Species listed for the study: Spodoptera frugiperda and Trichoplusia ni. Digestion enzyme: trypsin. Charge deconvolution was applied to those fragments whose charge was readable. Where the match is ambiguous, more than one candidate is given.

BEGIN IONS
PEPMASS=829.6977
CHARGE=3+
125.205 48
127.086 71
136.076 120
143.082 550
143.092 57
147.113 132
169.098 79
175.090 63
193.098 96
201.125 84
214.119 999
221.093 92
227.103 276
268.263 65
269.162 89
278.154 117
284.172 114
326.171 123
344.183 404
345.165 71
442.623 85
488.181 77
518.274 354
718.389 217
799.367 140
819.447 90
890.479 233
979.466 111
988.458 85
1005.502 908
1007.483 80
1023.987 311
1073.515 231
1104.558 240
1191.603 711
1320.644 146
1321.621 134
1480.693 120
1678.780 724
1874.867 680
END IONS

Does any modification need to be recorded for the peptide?
Yes, this peptide carries carbamidomethylation on C11.

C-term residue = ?
Lysine, i.e. K.

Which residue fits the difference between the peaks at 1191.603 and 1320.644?
The gap comes to 129.041. The residue that fits is glutamate (E), residue mass 129.043.

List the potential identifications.
#1 AAAMGYEDPTC[Carbamidomethyl]ESVDATTVSFHK (99%)

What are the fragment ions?
y1 at 147.113 | y2 at 284.172 | y4 at 518.274 | y6 at 718.389 | y7 at 819.447 | y8 at 890.479 | y9 at 1005.502 | y10 at 1104.558 | y11 at 1191.603 | y12 at 1320.644 | y13 at 1480.693 | y15 at 1678.780 | b2 at 143.082 | b3 at 214.119 | b4 at 345.165 | int(GY-CO) at 193.098 | int(TV) at 201.125 | int(GY) at 221.093 | int(PTC[Carbamidomethyl]E) at 488.181 | immonium Y at 136.076

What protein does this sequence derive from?
Proline dehydrogenase (LOC113503213, A0A7E5WJN1, Trichoplusia ni), residues 451 to 473.

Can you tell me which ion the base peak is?
m/z 214.119 represents b3, namely the first 3 residues (AAA), charge 1+.